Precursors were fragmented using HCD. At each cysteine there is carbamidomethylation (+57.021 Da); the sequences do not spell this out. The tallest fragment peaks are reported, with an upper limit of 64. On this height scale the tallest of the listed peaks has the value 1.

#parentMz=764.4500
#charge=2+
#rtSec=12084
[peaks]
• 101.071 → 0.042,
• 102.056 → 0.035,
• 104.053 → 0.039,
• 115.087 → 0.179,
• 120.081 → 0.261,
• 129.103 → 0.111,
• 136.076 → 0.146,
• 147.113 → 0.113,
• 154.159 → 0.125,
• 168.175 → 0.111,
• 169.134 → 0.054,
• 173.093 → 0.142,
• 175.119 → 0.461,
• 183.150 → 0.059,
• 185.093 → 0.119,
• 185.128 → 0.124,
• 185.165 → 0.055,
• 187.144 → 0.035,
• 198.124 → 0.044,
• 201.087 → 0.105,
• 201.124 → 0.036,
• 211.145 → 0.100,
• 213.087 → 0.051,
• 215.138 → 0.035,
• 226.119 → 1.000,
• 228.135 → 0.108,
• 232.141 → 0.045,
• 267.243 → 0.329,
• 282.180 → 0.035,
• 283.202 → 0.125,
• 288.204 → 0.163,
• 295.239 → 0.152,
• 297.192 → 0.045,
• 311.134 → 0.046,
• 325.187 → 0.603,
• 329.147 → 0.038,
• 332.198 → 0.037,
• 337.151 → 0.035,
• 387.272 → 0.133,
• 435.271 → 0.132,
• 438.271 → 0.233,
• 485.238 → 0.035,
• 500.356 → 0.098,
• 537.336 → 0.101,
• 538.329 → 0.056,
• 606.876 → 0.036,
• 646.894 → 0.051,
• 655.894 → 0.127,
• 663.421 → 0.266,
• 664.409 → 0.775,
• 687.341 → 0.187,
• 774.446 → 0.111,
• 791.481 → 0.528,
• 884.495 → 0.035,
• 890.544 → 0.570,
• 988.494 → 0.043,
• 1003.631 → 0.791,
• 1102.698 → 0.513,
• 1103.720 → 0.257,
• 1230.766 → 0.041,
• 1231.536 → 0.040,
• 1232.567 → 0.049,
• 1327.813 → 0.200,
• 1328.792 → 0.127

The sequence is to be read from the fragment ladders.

Charge 2+ and m/z 764.4500 put the neutral mass of the precursor at 1526.885 Da.

y ions in order from the C-terminus, measured from water plus a proton (19.018):
y1 175.119: +156.101 = R
y2 288.204: +113.085 = L/I
y3 387.272: +99.068 = V
y4 500.356: +113.084 = L/I
y5 663.421: +163.065 = Y
y6 791.481: +128.060 = Q
y7 890.544: +99.063 = V
y8 1003.631: +113.087 = L/I
y9 1102.698: +99.067 = V
y10 1230.766: +128.068 = Q
y11 1327.813: +97.047 = P
Beyond the last y ion, up to the whole peptide (MH+): 200.08 = a gap that fits A + E (order open)

That gives <gap 200.08>PQVLVQYLVLR; these steps do not settle the rest. L stands for leucine or isoleucine, which have the same mass.

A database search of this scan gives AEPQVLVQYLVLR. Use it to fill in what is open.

Gap 200.08 -> AE (200.080)
Peptide mass: 1526.882 Da (calculated).

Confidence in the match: very high
Labelled peaks:
175.119 → y1
288.204 → y2
387.272 → y3
500.356 → y4
663.421 → y5
791.481 → y6
890.544 → y7
1003.631 → y8
1102.698 → y9
1230.766 → y10
1327.813 → y11
664.409 → y11++
201.087 → b2
774.446 → y6-NH3
655.894 → y11-NH3++
173.093 → a2
198.124 → int(PQ-CO)
226.119 → int(PQ)
228.135 → int(QV)
325.187 → int(PQV)
438.271 → int(PQVL)
537.336 → int(PQVLV)
101.071 → Imm-Q
102.056 → Imm-E
136.076 → Imm-Y